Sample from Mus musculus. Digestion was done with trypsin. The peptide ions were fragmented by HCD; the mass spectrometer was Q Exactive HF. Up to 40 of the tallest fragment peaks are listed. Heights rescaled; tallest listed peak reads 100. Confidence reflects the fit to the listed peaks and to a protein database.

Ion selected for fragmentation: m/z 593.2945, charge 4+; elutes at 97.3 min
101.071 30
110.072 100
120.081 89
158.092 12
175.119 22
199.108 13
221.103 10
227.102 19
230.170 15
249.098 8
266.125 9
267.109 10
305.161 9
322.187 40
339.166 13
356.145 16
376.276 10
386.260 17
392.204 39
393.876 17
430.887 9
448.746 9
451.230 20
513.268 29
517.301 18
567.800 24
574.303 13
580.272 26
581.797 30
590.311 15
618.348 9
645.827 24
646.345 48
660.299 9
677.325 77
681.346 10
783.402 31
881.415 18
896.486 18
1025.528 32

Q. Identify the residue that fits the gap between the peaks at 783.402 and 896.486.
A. A gap of 113.084 fits leucine or isoleucine (L/I), residue mass 113.084.

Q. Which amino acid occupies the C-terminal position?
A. It is arginine (R).

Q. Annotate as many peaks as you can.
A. 175.119 y1 +R, 322.187 y2 +F, 451.230 y3 +E, 580.272 y4 +E, 677.325 y5 +P, 339.166 y5^2, 881.415 y7 +GF, 386.260 b2 +(tmt)-GV, 517.301 b3 +M, 646.345 b4 +E, 783.402 b5 +H, 392.204 b5^2, 896.486 b6 +L, 448.746 b6^2, 1025.528 b7 +E, 513.268 b7^2, 581.797 b8^2 +H, 645.827 b9^2 +Q, 430.887 b9^3, 681.346 b10^2 +A, 158.092 y1-NH3, 305.161 y2-NH3, 660.299 y5-NH3, 618.348 a4, 199.108 PE-CO internal, 227.102 PE internal, 249.098 EH-H2O internal, 266.125 HQ internal, 267.109 EH internal, 356.145 PEE internal, 101.071 Q immonium, 110.072 H immonium, 120.081 F immonium, 230.170 tag ion

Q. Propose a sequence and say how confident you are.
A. (tmt)-GVMEHLEHQAQGFPEEFR (99%)

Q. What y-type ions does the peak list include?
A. y1, y2, y3, y4, y5 and y7.

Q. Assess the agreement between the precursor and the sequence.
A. Calculation gives m/z 593.2929, hence an error of +2.7 ppm.

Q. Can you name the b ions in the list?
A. b2, b3, b4, b5, b6, b7, b8, b9 and b10.

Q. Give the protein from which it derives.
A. Spectrin beta chain, erythrocytic (Sptb, P15508), residues 789 to 806.